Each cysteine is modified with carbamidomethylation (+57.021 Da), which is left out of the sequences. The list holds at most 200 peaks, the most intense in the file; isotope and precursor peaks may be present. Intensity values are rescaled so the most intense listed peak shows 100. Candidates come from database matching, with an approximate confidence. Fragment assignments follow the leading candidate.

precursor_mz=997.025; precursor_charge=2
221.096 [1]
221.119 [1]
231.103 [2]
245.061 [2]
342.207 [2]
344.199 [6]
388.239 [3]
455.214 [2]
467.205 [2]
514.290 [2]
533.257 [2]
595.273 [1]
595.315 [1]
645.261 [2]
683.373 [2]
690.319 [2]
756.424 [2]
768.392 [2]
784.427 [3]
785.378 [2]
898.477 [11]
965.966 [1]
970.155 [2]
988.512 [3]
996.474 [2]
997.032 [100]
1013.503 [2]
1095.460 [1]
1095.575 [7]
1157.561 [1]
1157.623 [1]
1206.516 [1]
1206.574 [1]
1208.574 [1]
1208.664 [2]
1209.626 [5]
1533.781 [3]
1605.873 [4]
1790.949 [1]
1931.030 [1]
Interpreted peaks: y8 at 785.378; y9 at 898.477; y10 at 1013.503; y12 at 1209.626; y13++ at 683.373; b5 at 514.290; b7 at 784.427; b10 at 1095.575; b11 at 1208.664; y15-NH3 at 1533.781; precursor-NH3++ at 988.512; precursor++ at 997.032
Candidate sequences:
  (+42.01)-STLVANRPVDLNGPEAAAR (90%)
Mods: acetylation on the N-terminus | Chemical formula: C84H141N27O29 | Explained intensity: 72% | Bond coverage: 6 of 18 | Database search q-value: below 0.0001 | Protein's organism: Cyprinus carpio | Order taken from the database: S1-A5, P8-V9, N12-R19

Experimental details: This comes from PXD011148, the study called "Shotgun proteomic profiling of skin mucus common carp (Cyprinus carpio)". The sample was taken from Cyprinus carpio. Experimental condition: material: skin mucus; treatment: Ichthyophthirius multifiliis exposure by cohabitation; time: 9 days post-exposure; group: exposed 9 days. Proteins were digested with trypsin. Instrument for these spectra: TripleTOF 5600.